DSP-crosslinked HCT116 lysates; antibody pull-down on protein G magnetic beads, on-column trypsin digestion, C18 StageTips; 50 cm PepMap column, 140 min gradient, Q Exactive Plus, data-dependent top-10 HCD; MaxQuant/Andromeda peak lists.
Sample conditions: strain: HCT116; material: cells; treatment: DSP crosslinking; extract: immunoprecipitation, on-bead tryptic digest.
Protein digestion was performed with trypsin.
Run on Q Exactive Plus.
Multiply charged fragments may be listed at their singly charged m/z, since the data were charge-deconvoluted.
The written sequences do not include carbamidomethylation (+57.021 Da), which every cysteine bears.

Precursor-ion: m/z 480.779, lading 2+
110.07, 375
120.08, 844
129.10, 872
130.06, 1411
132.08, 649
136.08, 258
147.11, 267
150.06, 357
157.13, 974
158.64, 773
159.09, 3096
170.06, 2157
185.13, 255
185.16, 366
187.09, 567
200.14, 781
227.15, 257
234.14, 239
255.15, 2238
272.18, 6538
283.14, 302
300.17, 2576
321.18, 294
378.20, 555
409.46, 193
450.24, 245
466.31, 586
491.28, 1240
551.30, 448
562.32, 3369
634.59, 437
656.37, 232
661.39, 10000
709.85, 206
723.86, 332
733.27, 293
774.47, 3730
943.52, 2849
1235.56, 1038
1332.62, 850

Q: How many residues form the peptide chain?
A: 9 residues long.

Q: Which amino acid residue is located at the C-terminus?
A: K (lysine).

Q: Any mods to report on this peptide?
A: None.

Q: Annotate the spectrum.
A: 147.11 [y1+ +K], 234.14 [y2+ +S], 321.18 [y3+ +S], 378.20 [y4+ +G], 491.28 [y5+ +L], 562.32 [y6+ +A], 661.39 [y7+ +V], 774.47 [y8+ +L], 300.17 [b2+ +WL], 129.10 [y1-H2O+], 272.18 [a2+], 157.13 [AL-CO internal], 185.13 [AL internal], 159.09 [immonium W]

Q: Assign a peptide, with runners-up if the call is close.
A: WLVALGSSK (confidence 99%)

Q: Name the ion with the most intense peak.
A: Ion: y7+. m/z: 661.39. Corresponds to the last 7 residues (VALGSSK), charge 1+.

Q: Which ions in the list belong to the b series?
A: b2.

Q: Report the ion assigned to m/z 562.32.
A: The identity of the m/z 562.32 peak is y6+: the last 6 residues (ALGSSK), charge 1+.